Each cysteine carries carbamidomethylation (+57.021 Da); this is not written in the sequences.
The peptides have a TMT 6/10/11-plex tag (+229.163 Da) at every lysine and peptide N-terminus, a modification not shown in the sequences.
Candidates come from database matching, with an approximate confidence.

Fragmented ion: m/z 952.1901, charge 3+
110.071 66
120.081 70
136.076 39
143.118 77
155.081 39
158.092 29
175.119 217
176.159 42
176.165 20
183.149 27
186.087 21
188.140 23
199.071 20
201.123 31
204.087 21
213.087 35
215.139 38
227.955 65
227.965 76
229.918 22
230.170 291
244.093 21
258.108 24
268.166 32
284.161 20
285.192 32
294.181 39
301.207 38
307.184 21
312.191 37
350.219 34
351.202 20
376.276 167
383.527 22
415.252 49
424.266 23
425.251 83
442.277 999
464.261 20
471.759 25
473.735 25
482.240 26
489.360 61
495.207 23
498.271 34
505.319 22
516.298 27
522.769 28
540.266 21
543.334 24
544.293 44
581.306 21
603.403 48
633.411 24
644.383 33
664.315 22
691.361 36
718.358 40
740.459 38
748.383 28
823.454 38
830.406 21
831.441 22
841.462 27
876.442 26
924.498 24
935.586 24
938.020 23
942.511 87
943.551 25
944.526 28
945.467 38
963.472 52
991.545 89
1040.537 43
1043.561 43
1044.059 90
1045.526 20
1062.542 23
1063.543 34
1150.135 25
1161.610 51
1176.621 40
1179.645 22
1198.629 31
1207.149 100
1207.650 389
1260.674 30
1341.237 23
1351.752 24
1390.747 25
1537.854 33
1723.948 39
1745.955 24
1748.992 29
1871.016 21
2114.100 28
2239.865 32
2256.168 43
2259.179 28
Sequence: ANEFGQSVVVIAATTRPDVLDPGLR (99%)
Modifications: only the fixed ones
Theoretical neutral mass: 2853.5551 Da
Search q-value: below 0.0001
Source protein: Smallminded, isoform A (smid, Q9VS62)
Measured neutral mass: 2853.548 Da
Annotation: 120.081 = immonium F; 158.092 = y1-NH3; 175.119 = y1; 230.170 = whole tag; 268.166 = PGL internal; 301.207 = b1; 415.252 = b2; 424.266 = y4-H2O; 425.251 = y4-NH3; 442.277 = y4; 516.298 = a3; 540.266 = PDVLD internal; 544.293 = b3; 691.361 = b4; 748.383 = b5; 876.442 = b6; 945.467 = b7-H2O; 963.472 = b7; 1043.561 = b18^2; 1044.059 = b18^2 M+1; 1062.542 = b8; 1161.610 = b9; 1198.629 = b21-NH3^2; 1207.149 = b21^2; 1260.674 = b10

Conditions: Species: Drosophila melanogaster. Conditions of this sample: material: embryos; time: 18-24 h after egg laying; extract: anti-HA immunoprecipitation; mixed conditions: BRWD3-HA IP and Oregon-R control IP, 3 replicates each. Enzymatic digestion was performed using trypsin. MS/MS on Orbitrap Fusion, fragmentation by HCD.